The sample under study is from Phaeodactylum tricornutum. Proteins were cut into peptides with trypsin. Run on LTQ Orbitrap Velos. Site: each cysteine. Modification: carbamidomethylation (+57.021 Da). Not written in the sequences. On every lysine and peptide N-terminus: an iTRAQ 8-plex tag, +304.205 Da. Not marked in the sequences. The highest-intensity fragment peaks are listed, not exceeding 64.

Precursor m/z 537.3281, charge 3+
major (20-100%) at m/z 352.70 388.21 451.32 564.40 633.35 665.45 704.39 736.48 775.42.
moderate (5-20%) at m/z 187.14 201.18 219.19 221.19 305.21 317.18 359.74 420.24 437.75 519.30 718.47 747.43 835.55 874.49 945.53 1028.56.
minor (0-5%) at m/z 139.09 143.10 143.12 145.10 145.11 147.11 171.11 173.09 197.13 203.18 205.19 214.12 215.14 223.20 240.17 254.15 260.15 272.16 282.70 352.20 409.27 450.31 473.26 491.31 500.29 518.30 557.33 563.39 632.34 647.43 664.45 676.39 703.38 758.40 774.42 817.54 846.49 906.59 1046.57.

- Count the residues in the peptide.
  10 residues long.

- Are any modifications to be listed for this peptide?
  No, none to report.

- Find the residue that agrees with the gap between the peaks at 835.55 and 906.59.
  The gap comes to 71.04. The residue that fits is alanine (A), residue mass 71.04.

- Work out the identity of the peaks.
  451.32 y1+, 564.40 y2+, 282.70 y2++, 665.45 y3+, 736.48 y4+, 835.55 y5+, 906.59 y6+, 420.24 b1+, 519.30 b2+, 633.35 b3+, 704.39 b4+, 775.42 b5+, 874.49 b6+, 945.53 b7+, 1046.57 b8+, 647.43 y3-H2O+, 718.47 y4-H2O+, 359.74 y4-H2O++, 817.54 y5-H2O+, 409.27 y5-H2O++, 758.40 b5-NH3+, 1028.56 b8-H2O+, 491.31 a2+, 676.39 a4+, 747.43 a5+, 846.49 a6+, 143.12 int(AV-CO), 145.10 int(AT-CO), 171.11 int(AV), 173.09 int(AT), 187.14 int(TI-CO), 197.13 int(TI-H2O), 214.12 int(VN), 215.14 int(TI), 254.15 int(VAT-H2O), 272.16 int(VAT), 305.21 intact tag

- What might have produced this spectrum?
  DVNAAVATIK
Certainty: 99%